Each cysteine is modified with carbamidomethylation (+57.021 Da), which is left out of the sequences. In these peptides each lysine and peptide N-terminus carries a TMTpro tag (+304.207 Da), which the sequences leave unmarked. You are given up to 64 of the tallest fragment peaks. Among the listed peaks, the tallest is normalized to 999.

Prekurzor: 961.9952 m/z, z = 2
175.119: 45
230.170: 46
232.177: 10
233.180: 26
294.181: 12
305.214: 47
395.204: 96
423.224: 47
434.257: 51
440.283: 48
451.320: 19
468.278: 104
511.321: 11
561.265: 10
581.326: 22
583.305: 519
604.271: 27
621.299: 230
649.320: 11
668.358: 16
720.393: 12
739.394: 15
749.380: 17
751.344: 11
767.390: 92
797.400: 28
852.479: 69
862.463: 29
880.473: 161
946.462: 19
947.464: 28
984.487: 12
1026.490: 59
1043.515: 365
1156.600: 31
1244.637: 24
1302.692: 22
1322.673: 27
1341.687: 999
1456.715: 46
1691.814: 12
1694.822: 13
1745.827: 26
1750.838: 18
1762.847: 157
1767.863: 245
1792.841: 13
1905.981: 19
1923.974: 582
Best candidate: YDPSLPPVEPEGYR (confidence 99%)
Modifications: only the fixed ones; Monoisotopic mass: 1921.9746 Da; Precursor mass error: +0.6 ppm; Taxon: Python bivittatus; Order taken from the database: P3-S4, P7-E9, P10-E11, G12-Y13
Assignments: y1 +R at 175.119, y3 +GY at 395.204, y5 +PE at 621.299, y8 +PVE at 946.462, y9 +P at 1043.515, y10 +L at 1156.600, b1 +Y at 468.278, b2 +D at 583.305, b4 +PS at 767.390, b5 +L at 880.473, b9 at 1302.692, y5-17 at 604.271, y9-17 at 1026.490, y12-18 at 1322.673, b4-18 at 749.380, b5-18 at 862.463, a1 at 440.283, a4 at 739.394, a5 at 852.479, int. PPV at 294.181, int. PPVE at 423.224, int. PPVEPE at 649.320, intact tag at 305.214

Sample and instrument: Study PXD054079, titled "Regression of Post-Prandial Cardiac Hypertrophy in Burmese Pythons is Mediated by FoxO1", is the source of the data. Taxon: Python bivittatus. Recorded for this sample: material: heart ventricle tissue; mixed: pooled feeding timepoints (TMT multiplex). Enzyme used for proteolysis: trypsin. The mass spectrometer used for acquisition was Q Exactive HF-X. Note that fragments of known charge are reported as if singly charged.